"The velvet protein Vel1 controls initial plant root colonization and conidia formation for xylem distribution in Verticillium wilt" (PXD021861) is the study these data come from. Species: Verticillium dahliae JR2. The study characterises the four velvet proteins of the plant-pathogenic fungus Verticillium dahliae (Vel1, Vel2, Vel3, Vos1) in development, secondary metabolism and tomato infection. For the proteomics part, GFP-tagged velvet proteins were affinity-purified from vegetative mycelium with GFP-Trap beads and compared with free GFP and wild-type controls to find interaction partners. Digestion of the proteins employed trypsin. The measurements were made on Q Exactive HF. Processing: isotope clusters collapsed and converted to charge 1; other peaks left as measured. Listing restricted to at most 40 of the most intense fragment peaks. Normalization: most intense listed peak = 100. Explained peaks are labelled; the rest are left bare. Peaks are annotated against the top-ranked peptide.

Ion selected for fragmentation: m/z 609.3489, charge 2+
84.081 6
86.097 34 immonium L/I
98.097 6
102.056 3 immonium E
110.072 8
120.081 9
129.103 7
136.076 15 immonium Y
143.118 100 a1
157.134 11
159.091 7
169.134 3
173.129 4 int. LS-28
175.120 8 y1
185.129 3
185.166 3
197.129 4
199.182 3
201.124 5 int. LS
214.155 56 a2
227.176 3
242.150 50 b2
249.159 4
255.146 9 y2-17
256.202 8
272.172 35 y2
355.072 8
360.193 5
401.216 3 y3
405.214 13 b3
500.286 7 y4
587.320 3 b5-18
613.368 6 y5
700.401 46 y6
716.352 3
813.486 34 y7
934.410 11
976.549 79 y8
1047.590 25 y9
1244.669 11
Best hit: [Carbamidomethyl]-LAYLSLVEPR [strong]
Mods: carbamidomethylation on the N-terminus
Chemical formula: C56H92N14O16
Precursor error: +1.4 ppm
Share of listed intensity explained: 81%
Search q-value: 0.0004
Order not fixed by the main ion series: none